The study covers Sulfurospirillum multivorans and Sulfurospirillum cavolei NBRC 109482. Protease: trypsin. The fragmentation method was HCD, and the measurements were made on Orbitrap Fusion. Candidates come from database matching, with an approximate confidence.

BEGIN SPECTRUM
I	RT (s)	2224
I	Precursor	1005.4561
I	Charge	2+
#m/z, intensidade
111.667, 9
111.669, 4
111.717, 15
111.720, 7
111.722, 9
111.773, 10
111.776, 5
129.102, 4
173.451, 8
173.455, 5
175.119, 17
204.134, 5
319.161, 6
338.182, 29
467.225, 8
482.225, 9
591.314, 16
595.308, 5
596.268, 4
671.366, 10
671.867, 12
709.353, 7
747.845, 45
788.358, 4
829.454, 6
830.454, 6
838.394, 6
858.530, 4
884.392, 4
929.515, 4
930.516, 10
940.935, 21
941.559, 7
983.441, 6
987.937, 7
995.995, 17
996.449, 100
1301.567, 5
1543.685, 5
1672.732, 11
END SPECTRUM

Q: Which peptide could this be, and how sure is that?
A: ELGTDNQREEEIEEYR
Posterior probability: 99%

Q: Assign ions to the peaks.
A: [(175.119, "y1"), (338.182, "y2"), (467.225, "y3"), (596.268, "y4"), (709.353, "y5"), (838.394, "y6"), (747.845, "y11^2+"), (884.392, "y14^2+"), (940.935, "y15^2+"), (1301.567, "b11"), (1543.685, "b13"), (1672.732, "b14"), (996.449, "prec-H2O^2+")]

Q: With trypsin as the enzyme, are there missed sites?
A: Count: 1. Location: after R8.

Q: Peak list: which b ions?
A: b11, b13 and b14.

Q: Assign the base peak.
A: The peak at m/z 996.449 is assigned to prec-H2O^2+, which represents the whole peptide after loss of water.